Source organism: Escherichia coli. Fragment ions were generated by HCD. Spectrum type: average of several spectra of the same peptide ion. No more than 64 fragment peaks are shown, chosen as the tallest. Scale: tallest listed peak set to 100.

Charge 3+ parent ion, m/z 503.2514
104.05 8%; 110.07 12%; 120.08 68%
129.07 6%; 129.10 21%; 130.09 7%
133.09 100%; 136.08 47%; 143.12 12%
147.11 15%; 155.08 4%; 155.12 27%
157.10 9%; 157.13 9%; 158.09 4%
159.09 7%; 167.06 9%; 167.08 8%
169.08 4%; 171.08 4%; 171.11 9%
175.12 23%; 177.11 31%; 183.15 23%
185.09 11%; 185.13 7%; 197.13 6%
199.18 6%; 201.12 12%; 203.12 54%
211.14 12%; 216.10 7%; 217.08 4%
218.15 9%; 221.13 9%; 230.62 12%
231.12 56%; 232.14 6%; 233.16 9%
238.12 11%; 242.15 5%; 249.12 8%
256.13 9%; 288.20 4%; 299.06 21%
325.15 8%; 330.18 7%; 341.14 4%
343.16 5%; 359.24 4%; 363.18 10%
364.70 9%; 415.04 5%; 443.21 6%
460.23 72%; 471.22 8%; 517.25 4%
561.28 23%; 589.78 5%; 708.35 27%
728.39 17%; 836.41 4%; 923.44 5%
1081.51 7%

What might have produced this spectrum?
* VMVPSASQFTPMGR	high, 99%

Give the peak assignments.
104.05 [imm M]; 120.08 [imm F]; 157.10 [int PS-CO]; 158.09 [y1-NH3]; 167.08 [int PS-H2O]; 175.12 [y1]; 185.09 [int PS]; 197.13 [int VP]; 203.12 [a2]; 216.10 [int SQ]; 221.13 [int FT-CO]; 230.62 [y4^2]; 231.12 [b2]; 232.14 [y2]; 238.12 [int PSA-H2O]; 249.12 [int FT]; 256.13 [int PSA]; 330.18 [b3]; 343.16 [int PSAS]; 363.18 [y3]; 443.21 [y4-NH3]; 460.23 [y4]; 471.22 [int PSASQ]; 561.28 [y5]; 589.78 [y11^2]; 708.35 [y6]; 836.41 [y7]; 923.44 [y8]; 1081.51 [y10]